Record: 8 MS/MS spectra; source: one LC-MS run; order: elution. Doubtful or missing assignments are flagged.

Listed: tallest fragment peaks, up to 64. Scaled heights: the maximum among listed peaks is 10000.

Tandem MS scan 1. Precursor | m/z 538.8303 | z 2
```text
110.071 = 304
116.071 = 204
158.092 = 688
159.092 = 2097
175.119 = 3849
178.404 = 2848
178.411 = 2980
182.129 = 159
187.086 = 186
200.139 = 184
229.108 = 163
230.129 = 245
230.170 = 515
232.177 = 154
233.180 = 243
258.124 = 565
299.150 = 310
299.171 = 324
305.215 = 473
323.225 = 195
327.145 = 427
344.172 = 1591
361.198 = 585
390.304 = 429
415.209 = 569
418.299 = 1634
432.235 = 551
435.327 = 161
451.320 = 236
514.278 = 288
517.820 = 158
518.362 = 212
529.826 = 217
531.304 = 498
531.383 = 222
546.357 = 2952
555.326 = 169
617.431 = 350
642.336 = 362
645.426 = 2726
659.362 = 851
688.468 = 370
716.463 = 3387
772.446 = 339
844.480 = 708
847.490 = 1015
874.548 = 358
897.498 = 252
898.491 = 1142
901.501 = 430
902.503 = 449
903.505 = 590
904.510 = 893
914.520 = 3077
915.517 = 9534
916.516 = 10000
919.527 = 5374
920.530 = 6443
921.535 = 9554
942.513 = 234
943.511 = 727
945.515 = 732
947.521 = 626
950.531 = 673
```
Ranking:
1. [+304.2071]-LGAVAWR (firm)
Elemental formula: C44[13C]7H82N12[15N]2O11
Calculated mass: 1075.6463 Da
Precursor mass error: -0.2 ppm
Share of listed intensity explained: 28%
Peaks accounted for:
158.092: y1-NH3
159.092: imm. W
175.119: y1
299.171: int GAVA
305.215: whole tag
344.172: y2-NH3
361.198: y2
390.304: a1
415.209: y3-NH3
418.299: b1
432.235: y3
514.278: y4-NH3
518.362: a3
529.826: p-H2O^2+
531.304: y4
546.357: b3
617.431: a4
642.336: y6-NH3
645.426: b4
659.362: y6
688.468: a5
716.463: b5

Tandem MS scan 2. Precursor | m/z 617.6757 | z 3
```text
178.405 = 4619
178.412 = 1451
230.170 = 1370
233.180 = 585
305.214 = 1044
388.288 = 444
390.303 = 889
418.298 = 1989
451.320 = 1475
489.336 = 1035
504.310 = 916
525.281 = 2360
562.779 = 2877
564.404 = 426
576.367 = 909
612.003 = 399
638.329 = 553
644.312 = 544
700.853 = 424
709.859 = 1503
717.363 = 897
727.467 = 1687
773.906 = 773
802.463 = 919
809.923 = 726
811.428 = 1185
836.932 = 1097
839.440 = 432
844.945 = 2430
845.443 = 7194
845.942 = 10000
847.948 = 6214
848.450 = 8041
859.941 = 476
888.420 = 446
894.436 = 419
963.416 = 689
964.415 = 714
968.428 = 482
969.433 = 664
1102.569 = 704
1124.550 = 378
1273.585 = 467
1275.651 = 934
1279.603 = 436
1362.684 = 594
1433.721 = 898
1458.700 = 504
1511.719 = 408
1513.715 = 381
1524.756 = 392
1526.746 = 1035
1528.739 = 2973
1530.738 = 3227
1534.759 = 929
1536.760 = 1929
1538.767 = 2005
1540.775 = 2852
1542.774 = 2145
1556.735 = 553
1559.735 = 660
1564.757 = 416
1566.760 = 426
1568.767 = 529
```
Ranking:
1. [+304.2071]-IASPEGQDYLK[+304.2071] and a sodium ion in place of a proton (+21.982 Da), position not fixed by the fragments (good)
Peaks accounted for:
305.214: whole tag
390.303: a1
418.298: b1
451.320: y1
489.336: b2
525.281: y6^2+
564.404: y2
576.367: b3
612.003: p-NH3^3+
638.329: y8^2+
717.363: y10^2+
727.467: y3
802.463: b5
1124.550: b8
1275.651: y8
1362.684: y9
1433.721: y10

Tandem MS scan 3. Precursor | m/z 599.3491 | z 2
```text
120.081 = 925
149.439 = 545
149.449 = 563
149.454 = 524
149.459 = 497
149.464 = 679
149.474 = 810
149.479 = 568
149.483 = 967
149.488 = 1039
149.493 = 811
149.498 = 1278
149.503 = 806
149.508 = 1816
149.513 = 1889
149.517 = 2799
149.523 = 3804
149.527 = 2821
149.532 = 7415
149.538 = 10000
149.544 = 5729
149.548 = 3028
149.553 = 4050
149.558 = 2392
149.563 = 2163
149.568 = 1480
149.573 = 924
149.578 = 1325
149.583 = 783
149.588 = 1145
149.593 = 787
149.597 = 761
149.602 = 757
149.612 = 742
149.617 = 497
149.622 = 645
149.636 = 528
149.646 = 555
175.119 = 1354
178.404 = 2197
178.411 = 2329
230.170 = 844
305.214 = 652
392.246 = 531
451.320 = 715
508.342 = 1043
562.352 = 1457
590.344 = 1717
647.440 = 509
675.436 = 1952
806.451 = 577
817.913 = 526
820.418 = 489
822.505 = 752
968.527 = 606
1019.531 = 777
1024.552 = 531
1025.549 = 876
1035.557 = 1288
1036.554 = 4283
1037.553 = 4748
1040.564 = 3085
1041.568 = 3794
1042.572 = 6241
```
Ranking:
1. [+304.2071]-SLGIFNSR (fair)
Peaks accounted for:
120.081: imm. F
175.119: y1
305.214: whole tag
392.246: b1
562.352: b3
590.344: p-H2O^2+
647.440: a4
675.436: b4
806.451: y7
822.505: b5

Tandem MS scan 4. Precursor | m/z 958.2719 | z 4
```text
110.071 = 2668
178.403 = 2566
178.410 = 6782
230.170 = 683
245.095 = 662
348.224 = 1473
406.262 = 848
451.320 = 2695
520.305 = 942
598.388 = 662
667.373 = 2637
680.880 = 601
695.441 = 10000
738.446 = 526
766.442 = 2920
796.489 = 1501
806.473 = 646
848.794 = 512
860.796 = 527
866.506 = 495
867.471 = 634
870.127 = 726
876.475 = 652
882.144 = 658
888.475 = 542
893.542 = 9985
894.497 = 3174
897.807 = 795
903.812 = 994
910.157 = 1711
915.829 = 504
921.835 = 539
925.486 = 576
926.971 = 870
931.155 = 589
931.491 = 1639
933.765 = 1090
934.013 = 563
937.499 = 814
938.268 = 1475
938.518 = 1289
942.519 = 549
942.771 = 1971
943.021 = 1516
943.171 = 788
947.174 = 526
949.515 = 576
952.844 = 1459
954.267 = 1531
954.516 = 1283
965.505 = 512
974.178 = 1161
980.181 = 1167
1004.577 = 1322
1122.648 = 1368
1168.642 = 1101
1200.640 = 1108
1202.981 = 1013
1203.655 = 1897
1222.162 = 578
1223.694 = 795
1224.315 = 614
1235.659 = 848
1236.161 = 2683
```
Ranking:
1. [+304.2071]-TNFVQPM[+15.9949]PGEGLR[+28.0313]PSLPTQAHTTQPTPFK[+304.2071] (tentative)
2. [+304.2071]-TNFVQPMP[+15.9949]GEGLR[+28.0313]PSLPTQAHTTQPTPFK[+304.2071] (speculative)
Peaks accounted for, assuming the first:
110.071: imm. H
245.095: int PM[+15.9949]
348.224: y3^2+
406.262: b1
451.320: y1
520.305: b2
598.388: y2
667.373: b3
680.880: y9^2+
695.441: y3
738.446: a4
766.442: b4
796.489: y4
866.506: a5
888.475: b13^2+
893.542: y5
894.497: b5
947.174: y23^3+
1004.577: y6-NH3
1122.648: y7
1223.694: y8

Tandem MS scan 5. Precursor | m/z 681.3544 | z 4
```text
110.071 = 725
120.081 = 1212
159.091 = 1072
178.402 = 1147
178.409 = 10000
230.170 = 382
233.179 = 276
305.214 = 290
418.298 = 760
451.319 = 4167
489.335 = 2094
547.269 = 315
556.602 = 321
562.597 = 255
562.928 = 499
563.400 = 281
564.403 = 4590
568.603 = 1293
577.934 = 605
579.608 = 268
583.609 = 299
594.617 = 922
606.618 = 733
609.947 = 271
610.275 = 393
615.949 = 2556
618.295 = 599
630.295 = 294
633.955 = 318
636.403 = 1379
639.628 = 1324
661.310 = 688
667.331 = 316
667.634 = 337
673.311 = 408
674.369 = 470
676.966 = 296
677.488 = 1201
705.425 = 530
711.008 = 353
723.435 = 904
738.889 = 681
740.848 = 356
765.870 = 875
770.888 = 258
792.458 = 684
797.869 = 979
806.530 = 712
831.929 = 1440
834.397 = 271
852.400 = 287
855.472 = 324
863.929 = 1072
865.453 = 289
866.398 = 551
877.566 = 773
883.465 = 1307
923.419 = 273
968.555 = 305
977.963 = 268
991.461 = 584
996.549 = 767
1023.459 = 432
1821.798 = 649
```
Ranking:
1. [+304.2071]-LAFSC[+57.0215]IWEM[+15.9949]NHNAEILK[+304.2071] plus a sodium ion in place of a proton (+21.982 Da), site not determined (good)
Peaks accounted for:
110.071: imm. H
120.081: imm. F
159.091: imm. W
305.214: whole tag
418.298: b1
451.319: y1
489.335: b2
564.403: y2
636.403: b3
667.331: y13^3+
677.488: y3
705.425: b4-H2O
723.435: b4
738.889: y10-CH4SO^2+
770.888: y10^2+
806.530: y4
831.929: y11-CH4SO^2+
855.472: a5
863.929: y11^2+
865.453: b5-H2O
866.398: b11^2+
877.566: y5
883.465: b5
923.419: b12^2+
968.555: a6
996.549: b6
1023.459: b14^2+

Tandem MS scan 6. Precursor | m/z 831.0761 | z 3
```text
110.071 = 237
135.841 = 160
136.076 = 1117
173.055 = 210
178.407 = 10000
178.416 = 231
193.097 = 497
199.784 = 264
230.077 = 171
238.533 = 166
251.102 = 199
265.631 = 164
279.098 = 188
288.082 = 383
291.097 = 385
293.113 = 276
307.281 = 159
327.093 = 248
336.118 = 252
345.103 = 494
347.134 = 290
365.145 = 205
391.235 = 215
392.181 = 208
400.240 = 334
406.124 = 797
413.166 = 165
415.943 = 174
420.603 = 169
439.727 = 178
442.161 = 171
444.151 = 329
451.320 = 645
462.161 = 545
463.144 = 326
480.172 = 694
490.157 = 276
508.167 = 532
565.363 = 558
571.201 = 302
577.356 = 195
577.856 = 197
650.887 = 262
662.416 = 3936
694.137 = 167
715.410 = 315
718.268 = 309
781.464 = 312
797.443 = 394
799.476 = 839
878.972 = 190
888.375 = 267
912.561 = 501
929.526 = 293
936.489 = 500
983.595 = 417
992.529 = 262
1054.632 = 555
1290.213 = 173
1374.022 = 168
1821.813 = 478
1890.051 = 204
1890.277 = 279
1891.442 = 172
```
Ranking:
1. DGDGYIDYYEFVAALHPNK[+304.2071] (firm)
Elemental formula: C109[13C]7H164N24[15N]2O35
Calculated mass: 2490.2028 Da
Precursor mass error: +1.5 ppm
Share of listed intensity explained: 44%
Peaks accounted for:
110.071: imm. H
136.076: imm. Y
173.055: b2
230.077: int GDG
288.082: b3
327.093: b4-H2O
336.118: int DGY
345.103: b4
392.181: int YID
400.240: y4^2+
442.161: int DYY
451.320: y1
480.172: a5
490.157: b5-H2O
508.167: b5
565.363: y2
571.201: int DYYE
577.356: y8^2+
577.856: y8^2+ isotope
650.887: y9^2+
662.416: y3
715.410: y10^2+
718.268: b7-H2O
781.464: y4-H2O
799.476: y4
912.561: y5
983.595: y6
992.529: y14^2+
1054.632: y7

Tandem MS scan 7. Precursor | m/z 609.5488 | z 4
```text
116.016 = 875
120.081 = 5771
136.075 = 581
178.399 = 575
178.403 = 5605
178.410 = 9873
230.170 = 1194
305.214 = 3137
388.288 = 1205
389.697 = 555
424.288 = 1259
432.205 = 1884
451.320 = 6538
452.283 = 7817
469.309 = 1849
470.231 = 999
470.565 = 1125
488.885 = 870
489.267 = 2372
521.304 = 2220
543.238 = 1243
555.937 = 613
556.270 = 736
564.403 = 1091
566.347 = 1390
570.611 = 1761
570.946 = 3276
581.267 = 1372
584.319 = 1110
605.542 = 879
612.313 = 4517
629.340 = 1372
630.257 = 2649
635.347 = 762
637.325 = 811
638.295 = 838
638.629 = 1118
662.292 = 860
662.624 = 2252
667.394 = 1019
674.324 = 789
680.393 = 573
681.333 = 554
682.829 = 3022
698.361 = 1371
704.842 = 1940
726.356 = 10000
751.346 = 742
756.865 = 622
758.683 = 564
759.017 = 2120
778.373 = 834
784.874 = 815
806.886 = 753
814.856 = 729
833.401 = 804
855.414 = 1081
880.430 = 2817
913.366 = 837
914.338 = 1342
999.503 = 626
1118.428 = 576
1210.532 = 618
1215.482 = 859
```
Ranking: no peptide assigned

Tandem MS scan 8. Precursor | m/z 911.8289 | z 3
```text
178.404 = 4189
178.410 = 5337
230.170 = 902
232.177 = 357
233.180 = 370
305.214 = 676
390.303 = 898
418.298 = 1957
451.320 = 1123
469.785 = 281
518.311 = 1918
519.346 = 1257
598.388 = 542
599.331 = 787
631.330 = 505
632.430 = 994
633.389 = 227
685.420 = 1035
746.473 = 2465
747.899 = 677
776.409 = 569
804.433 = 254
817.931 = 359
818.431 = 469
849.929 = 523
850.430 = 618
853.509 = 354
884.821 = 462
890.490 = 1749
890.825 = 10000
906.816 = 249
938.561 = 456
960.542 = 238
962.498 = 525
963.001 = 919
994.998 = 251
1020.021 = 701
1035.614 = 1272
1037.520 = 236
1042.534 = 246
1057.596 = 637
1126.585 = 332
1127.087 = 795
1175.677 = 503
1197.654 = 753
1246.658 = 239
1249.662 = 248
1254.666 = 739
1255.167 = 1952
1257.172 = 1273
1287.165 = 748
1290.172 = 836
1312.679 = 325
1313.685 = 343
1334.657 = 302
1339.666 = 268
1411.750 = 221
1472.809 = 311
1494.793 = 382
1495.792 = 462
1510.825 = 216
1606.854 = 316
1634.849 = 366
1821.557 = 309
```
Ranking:
1. [+304.2071]-ITINPGC[+57.0215]VVVDGM[+15.9949]PPGVSFK[+304.2071] with a sodium ion in place of a proton (+21.982 Da) (unlocalised) (good)
Peaks accounted for:
305.214: whole tag
390.303: a1
418.298: b1
451.320: y1
469.785: y6^2+
518.311: y7^2+
519.346: b2
598.388: y2
632.430: b3
685.420: y3
746.473: b4
890.490: p-CH4SO^3+
938.561: y6
1035.614: y7
1175.677: y9-CH4SO
1312.679: y10-CH4SO
1313.685: y10-CH4SO isotope
1411.750: y11-CH4SO
1494.793: b11
1495.792: b11 isotope
1510.825: y12-CH4SO
1634.849: b13-CH4SO

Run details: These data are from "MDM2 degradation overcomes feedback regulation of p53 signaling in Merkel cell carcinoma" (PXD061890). The sample is from Homo sapiens. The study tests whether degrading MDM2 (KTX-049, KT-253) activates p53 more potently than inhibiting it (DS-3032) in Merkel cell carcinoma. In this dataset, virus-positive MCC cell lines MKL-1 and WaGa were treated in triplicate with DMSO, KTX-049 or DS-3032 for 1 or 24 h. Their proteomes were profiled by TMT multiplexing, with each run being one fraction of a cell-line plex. Digestion: trypsin. MS instrument: Orbitrap Fusion Lumos | fragmentation: HCD.